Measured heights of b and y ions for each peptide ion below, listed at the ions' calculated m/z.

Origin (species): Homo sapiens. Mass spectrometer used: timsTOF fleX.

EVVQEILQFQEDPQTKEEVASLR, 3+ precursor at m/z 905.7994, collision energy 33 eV
<peaks>
[545.341,35] = y5,
[585.288,49] = b5,
[629.344,100] = y11 2+,
[698.372,27] = b6,
[815.408,8] = y14 2+,
[939.515,50] = b8,
[952.971,41] = y16 2+,
[1009.513,59] = y17 2+,
[1066.055,35] = y18 2+,
[1086.029,26] = b18 2+,
[1130.576,26] = y19 2+,
[1194.606,15] = y20 2+,
[1244.140,10] = y21 2+
</peaks>

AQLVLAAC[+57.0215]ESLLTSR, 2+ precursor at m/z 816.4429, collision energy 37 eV
<peaks>
[313.187,39] = b3,
[363.199,43] = y3,
[412.255,43] = b4,
[476.283,7] = y4,
[525.340,30] = b5,
[589.367,53] = y5,
[596.377,66] = b6,
[667.414,74] = b7,
[676.399,55] = y6,
[805.441,85] = y7,
[827.444,25] = b8,
[956.487,41] = b9,
[965.472,71] = y8,
[1036.509,68] = y9,
[1107.546,40] = y10,
[1156.603,27] = b11,
[1220.630,100] = y11,
[1269.687,16] = b12,
[1319.699,23] = y12,
[1370.735,44] = b13,
[1432.783,30] = y13
</peaks>

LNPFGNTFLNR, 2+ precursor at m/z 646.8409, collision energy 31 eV
<peaks>
[472.255,59] = b4,
[549.314,81] = y4,
[650.362,15] = y5,
[764.405,52] = y6,
[821.426,48] = y7,
[891.436,67] = b8,
[968.495,92] = y8,
[1065.548,100] = y9,
[1179.591,41] = y10
</peaks>